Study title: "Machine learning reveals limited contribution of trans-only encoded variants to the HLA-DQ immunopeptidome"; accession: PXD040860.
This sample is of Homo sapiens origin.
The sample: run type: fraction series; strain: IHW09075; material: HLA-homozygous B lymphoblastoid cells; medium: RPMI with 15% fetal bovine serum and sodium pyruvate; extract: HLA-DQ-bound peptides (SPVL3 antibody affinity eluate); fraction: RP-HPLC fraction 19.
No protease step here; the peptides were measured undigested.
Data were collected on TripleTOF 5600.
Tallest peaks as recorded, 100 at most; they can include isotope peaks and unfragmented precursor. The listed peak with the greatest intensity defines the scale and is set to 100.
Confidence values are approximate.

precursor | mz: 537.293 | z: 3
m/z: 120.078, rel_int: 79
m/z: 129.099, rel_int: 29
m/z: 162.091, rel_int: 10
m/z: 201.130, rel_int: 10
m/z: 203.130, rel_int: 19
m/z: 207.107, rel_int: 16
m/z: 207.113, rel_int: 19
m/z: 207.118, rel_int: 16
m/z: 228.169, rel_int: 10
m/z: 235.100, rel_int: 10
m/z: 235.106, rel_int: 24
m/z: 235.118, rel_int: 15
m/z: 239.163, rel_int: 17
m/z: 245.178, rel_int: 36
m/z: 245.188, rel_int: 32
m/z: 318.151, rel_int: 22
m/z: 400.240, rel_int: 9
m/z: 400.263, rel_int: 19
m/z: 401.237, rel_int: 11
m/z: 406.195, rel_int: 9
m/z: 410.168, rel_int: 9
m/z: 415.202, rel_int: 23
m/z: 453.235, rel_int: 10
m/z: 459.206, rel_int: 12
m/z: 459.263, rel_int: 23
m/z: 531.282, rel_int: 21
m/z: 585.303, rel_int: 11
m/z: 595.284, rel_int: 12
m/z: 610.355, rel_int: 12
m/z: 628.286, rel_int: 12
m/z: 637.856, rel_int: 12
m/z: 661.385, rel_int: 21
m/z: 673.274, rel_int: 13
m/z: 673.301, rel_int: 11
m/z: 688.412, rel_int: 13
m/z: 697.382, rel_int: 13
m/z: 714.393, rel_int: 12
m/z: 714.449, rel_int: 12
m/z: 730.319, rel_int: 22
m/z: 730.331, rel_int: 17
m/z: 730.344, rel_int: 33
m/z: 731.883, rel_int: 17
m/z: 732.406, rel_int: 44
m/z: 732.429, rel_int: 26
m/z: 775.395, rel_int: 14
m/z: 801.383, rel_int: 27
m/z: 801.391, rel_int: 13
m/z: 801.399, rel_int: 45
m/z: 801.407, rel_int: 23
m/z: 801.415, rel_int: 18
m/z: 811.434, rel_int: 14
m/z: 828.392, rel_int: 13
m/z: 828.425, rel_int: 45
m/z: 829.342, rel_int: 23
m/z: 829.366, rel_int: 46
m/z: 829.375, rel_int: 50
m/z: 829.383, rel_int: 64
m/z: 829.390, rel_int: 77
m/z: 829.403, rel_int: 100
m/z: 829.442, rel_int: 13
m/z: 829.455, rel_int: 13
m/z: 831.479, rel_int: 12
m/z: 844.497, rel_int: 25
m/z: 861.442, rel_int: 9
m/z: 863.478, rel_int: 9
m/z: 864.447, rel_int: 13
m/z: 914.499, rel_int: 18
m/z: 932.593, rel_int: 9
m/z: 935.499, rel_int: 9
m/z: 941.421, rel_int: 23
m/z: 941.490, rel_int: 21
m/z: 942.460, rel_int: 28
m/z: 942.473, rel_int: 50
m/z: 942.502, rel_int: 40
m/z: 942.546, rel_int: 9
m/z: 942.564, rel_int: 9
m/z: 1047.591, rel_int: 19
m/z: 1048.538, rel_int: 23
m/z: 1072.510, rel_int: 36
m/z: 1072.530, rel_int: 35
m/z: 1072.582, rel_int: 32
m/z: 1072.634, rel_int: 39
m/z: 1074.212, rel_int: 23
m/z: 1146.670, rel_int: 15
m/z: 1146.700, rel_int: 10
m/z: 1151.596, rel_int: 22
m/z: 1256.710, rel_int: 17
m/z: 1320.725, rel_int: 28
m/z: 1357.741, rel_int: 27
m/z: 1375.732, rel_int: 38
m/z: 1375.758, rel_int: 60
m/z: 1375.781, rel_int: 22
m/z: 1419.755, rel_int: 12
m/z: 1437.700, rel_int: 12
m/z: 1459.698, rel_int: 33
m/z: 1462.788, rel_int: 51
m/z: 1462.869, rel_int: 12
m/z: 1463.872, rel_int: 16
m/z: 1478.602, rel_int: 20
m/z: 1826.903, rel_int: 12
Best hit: FSTQVDTVATKVKDA - 95%
Molecular formula: C70H116N18O25 | Matched intensity: 20% | Bond coverage: 8 of 14 | Source protein: Amino acid transporter heavy chain SLC3A2 (SLC3A2, P08195) | Position in protein: 319-333 | Observed mass: 1608.857 Da
Peak labels:
F immonium	120.078
a2+	207.113
b2+	235.106
b3-H2O+	318.151
precursor-H2O+++	531.282
y12++	637.856
y6+	661.385
y7-H2O+	714.393
y14++	731.883
y7+	732.429
y8+	831.479
y9-H2O+	914.499
y10+	1047.591
y11+	1146.670
y12-H2O+	1256.710
y13-H2O+	1357.741
y13+	1375.732
y14+	1462.788